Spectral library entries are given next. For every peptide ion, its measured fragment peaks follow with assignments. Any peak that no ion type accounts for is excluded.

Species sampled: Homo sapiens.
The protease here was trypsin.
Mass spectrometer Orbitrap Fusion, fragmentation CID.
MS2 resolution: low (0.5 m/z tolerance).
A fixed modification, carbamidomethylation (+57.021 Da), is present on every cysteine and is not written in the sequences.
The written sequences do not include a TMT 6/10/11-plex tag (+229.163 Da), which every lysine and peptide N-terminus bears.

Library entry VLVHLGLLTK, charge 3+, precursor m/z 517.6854
339.73 47 b4 2+
376.20 24 y1
377.26 4 y1 isotope
396.29 18 b5 2+
424.87 47 b6 2+
437.36 8 y6 2+
477.34 59 y2
478.29 8 y2 isotope
481.38 100 b7 2+
511.79 72 parent-H2O 3+
537.95 79 b8 2+
541.39 21 b3
579.41 16 b9-H2O 2+
588.23 19 b9 2+
590.37 42 y3
591.41 5 y3 isotope
678.49 26 b4
679.44 4 b4 isotope
703.50 7 y4
704.49 3 y4 isotope
760.47 22 y5
761.60 10 y5 isotope
873.65 12 y6
Certainty: firm, 99%

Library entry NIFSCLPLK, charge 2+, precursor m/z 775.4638
344.18 21 b1
376.27 39 y1
429.25 21 a2
457.28 38 b2
586.44 100 y3
604.41 29 b3
691.39 13 b4
699.60 20 y4
766.84 35 parent-H2O 2+
851.51 24 b5
859.52 13 y5
946.50 51 y6
964.63 64 b6
1093.68 59 y7
1206.83 17 y8
Certainty: firm, 99%

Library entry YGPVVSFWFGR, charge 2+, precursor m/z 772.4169
393.22 20 b1
646.30 24 b4
717.42 19 a5
745.39 60 b5
763.28 42 parent-H2O 2+
799.38 42 y6
814.47 14 b6-H2O
880.42 18 y7-H2O
898.43 17 y7
951.50 21 a7
961.54 16 b7-H2O
1094.57 39 y9
1151.68 100 y10
1165.60 33 b8
Certainty: firm, 99%